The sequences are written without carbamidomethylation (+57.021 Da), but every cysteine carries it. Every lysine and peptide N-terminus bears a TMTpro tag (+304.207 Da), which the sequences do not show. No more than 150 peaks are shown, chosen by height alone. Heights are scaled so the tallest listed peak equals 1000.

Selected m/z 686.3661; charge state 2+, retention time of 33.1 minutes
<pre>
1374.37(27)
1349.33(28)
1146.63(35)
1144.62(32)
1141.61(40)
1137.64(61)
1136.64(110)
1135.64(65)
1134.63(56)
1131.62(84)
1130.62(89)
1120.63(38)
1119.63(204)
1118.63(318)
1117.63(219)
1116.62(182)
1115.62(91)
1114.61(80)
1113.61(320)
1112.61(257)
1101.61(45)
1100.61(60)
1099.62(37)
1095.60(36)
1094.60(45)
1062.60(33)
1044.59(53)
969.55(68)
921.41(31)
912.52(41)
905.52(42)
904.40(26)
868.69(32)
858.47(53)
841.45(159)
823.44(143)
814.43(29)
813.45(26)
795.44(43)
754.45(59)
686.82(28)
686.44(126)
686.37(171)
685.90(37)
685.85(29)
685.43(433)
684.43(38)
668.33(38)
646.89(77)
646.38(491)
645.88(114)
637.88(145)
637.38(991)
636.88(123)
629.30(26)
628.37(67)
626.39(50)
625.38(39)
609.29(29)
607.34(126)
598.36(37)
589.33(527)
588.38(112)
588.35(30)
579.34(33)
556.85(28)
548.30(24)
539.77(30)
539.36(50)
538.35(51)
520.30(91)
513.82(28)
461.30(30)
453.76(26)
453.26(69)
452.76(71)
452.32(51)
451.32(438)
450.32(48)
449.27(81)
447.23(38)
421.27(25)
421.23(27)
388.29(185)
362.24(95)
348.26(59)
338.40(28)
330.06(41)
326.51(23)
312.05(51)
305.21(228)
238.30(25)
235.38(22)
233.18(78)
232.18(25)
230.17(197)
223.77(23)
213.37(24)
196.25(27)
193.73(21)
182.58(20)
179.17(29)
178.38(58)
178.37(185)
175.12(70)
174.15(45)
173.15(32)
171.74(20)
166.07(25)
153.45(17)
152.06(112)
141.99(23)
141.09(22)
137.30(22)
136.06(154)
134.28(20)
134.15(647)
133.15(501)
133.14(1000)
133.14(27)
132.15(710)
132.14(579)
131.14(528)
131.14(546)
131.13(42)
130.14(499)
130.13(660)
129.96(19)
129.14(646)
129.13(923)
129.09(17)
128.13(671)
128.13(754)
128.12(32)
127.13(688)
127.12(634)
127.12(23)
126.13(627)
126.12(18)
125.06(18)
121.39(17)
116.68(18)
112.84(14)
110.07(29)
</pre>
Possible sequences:
- GSAS[Phospho]PHK [very high]
Calculated mass: 1370.7205 Da
Bonds covered: 5 of 6
Residues whose order the peaks leave open: S4-P5
Peak annotations:
451.32 y1
588.38 y2
362.24 b1
449.27 b2
520.30 b3
921.41 b6
754.45 y4-98
912.52 y6-98
589.33 b4-98
823.44 b6-98
421.27 a2
637.38 parent-98^2
686.37 parent^2
110.07 Imm-H
305.21 cleaved tag
126.12 reporter ion
126.13 reporter ion
127.12 reporter ion
127.12 reporter ion
127.13 reporter ion
128.12 reporter ion
128.13 reporter ion
128.13 reporter ion
129.13 reporter ion
129.14 reporter ion
130.13 reporter ion
130.14 reporter ion
131.13 reporter ion
131.14 reporter ion
131.14 reporter ion
132.14 reporter ion
132.15 reporter ion
133.14 reporter ion
133.14 reporter ion
133.15 reporter ion
134.15 reporter ion
452.32 y1 13C
637.88 parent-98^2 13C

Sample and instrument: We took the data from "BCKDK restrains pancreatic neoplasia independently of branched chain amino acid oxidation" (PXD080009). Material from Mus musculus was analysed. Mouse pancreas tissue from a KRAS G12D PanIN model was analysed to study the role of BCKDK and BCKDH complex loss in pancreatic neoplasia. Phosphopeptides were enriched and quantified with TMT 16-plex labelling. enzyme=trypsin. Which instrument and fragmentation? Orbitrap Fusion Lumos and HCD.